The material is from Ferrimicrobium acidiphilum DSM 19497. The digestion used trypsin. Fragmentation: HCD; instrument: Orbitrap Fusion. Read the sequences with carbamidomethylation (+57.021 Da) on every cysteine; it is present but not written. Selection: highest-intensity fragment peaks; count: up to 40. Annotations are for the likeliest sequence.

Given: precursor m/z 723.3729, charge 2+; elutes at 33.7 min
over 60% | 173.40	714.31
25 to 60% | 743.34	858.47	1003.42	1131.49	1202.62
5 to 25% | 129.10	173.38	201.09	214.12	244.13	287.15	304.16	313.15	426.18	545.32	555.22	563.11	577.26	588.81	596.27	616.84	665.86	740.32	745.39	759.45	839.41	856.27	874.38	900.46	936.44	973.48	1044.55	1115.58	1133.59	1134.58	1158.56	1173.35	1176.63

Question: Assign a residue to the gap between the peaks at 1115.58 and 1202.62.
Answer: Here the gap is 87.04, a match for serine (S) with its residue mass of 87.03.

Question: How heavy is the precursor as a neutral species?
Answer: 1444.731 Da. Working: subtract the proton mass 1.00728 from the m/z, then multiply by 2.

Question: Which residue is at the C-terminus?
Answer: Arginine, R.

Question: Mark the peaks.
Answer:
304.16 y2 +ER
745.39 y6
858.47 y7 +L
1044.55 y8 +W
1115.58 y9 +A
1202.62 y10 +S
665.86 y11++ +K
244.13 b2 +DK
900.46 b8
313.15 b3-H2O

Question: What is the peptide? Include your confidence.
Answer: DKSAWLQALEER
Est. probability: 0.99
Apparently also in the isolation window: QWQEMFYEER (2+), giving y4 596.27, y5 743.34, y6 874.38, y7 1003.42, y8 1131.49